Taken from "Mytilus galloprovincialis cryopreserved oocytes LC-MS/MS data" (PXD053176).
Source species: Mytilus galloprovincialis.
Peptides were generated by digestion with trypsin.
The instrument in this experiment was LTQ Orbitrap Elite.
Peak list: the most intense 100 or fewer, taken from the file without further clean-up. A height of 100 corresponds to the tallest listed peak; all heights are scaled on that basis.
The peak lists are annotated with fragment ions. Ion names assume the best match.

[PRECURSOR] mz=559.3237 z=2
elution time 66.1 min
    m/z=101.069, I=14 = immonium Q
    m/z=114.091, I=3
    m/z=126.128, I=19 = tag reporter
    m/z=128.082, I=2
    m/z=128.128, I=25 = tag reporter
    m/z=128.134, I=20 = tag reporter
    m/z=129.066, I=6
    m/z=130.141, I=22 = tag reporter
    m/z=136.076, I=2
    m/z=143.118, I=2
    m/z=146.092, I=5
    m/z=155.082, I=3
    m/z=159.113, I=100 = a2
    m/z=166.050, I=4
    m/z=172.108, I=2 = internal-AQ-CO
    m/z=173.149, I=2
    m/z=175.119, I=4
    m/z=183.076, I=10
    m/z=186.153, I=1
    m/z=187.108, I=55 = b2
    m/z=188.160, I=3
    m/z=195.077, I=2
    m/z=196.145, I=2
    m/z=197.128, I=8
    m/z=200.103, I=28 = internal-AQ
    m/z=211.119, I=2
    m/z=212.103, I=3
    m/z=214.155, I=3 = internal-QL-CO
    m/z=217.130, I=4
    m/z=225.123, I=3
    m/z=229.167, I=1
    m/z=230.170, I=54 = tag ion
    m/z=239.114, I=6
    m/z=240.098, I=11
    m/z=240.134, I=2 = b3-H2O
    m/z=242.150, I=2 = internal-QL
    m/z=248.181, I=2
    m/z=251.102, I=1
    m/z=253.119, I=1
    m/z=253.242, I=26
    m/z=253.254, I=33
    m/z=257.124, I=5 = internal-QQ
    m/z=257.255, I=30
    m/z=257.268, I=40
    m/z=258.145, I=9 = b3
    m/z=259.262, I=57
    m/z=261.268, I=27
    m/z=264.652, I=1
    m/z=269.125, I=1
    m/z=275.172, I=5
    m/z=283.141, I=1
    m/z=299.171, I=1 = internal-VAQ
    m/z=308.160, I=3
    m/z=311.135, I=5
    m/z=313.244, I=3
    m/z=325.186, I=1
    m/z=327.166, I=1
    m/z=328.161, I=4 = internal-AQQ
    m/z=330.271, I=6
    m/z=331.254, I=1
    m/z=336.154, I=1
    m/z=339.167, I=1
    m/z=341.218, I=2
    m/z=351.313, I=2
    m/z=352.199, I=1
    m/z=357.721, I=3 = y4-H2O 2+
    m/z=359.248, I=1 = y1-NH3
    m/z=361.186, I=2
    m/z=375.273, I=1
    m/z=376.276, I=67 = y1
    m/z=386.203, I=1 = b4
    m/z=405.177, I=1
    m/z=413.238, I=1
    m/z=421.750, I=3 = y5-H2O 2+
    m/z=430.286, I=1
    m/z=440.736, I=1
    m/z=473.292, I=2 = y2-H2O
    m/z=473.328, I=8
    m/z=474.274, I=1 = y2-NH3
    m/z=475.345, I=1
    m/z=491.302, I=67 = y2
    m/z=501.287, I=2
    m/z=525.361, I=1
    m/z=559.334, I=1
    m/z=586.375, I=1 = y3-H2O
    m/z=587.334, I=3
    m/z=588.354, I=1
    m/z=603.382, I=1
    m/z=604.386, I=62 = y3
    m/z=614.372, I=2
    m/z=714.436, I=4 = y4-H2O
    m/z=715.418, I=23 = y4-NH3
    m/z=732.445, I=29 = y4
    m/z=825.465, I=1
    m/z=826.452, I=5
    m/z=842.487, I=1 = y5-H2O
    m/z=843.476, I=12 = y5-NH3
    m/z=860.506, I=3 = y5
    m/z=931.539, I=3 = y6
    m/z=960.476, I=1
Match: SVAQQLDK(+229.16) (prob. 99%)
Formula: C45[13C]4H85N12[15N]O16 | Precursor error: -1.2 ppm | Share of listed intensity explained: 63% | Source protein: Endoplasmic reticulum transmembrane protein (MGAL_10B048611, A0A8B6F1A7) | Protein's organism: Mytilus galloprovincialis | Order taken from the database: S1-V2